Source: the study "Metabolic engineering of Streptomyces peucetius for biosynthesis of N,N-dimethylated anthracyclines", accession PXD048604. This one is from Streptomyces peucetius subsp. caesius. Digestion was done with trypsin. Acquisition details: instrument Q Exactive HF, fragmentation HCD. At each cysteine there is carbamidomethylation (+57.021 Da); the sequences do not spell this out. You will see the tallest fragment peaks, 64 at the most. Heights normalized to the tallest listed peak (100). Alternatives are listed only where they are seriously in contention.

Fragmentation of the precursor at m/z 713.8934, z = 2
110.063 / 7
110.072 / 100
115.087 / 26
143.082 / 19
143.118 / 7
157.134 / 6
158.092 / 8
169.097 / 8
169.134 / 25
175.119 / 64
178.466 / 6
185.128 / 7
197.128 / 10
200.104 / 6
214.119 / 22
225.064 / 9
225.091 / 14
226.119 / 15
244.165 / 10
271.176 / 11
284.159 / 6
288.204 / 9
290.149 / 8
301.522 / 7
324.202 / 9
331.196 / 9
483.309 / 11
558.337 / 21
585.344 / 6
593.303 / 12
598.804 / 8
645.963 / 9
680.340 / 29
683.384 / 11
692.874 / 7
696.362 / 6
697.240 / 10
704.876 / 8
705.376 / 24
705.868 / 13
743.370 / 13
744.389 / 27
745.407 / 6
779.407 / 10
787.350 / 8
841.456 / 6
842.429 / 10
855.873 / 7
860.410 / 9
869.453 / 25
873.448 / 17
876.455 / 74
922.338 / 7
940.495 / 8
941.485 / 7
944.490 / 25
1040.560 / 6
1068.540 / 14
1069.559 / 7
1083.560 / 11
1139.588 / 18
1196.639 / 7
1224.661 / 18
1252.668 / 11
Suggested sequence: AAALRAEGEAQAIR
Certainty: confident, 99%
Runners-up: none close
Molecular formula: C59H103N21O20; Precursor error: +2.4 ppm; Backbone bonds with an ion: 10 of 13; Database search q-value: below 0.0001; Taxon: Streptomyces peucetius; Observed mass: 1425.772 Da
Fragment matches: {"115.09": "a2", "143.08": "b2", "157.13": "internal-AL-CO", "158.09": "y1-NH3", "175.12": "y1", "185.13": "internal-AL", "200.10": "internal-AQ", "214.12": "b3", "271.18": "y2-NH3", "288.20": "y2", "483.31": "b5", "558.34": "y5", "683.38": "b7", "705.38": "p-NH3++", "841.46": "a9", "869.45": "b9", "873.45": "y8", "940.50": "b10", "944.49": "y9", "1068.54": "b11", "1083.56": "y10-NH3", "1139.59": "b12", "1196.64": "y11-NH3", "1252.67": "b13"}